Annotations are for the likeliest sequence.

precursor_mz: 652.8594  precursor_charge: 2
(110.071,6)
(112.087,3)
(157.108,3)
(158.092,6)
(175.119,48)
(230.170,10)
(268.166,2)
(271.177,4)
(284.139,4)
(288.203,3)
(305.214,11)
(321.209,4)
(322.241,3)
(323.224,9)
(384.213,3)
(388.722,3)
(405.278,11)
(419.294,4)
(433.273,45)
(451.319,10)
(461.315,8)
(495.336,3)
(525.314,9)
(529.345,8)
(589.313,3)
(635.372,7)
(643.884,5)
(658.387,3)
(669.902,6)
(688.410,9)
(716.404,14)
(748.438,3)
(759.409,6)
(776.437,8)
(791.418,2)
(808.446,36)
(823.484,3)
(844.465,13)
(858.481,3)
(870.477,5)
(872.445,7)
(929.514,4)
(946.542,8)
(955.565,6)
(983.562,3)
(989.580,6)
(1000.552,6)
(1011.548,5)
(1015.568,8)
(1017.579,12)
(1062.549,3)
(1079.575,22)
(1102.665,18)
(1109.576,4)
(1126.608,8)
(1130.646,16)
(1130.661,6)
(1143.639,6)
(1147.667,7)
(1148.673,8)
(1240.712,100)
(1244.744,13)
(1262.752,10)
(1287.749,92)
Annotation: 175.119 = y1, 589.313 = y5, 872.445 = y7, 433.273 = b1, 716.404 = b3, 870.477 = b5, 983.562 = b6, 157.108 = y1-H2O, 158.092 = y1-NH3, 525.314 = y5-CH4SO, 808.446 = y7-CH4SO, 405.278 = a1, 688.410 = a3, 955.565 = a6, 268.166 = PGI internal, 112.087 = R-NH3 immonium, 305.214 = whole tag
Putative peptide: [TMTpro]-QPWPGIM[Oxidation]R
ID confidence: 98%
Alternatives: none found
Modifications: a TMTpro tag on the N-terminus and oxidation on M7
Molecular formula: C53[13C]7H94N14[15N]2O14S
Mass error: +0.8 ppm
Cleavages seen: 5 of 7
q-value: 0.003
Observed mass: 1303.704 Da
Residues the ladder does not order: P2-W3, P4-G5

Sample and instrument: In terms of species, the sample is from Mus musculus. Sample details: strain: C57BL/6J; genotype: wild type; mixed in run: ages 6, 15, 24 and 30 months. Protease for the digest: trypsin. The experiment used Orbitrap Fusion Lumos as its mass spectrometer.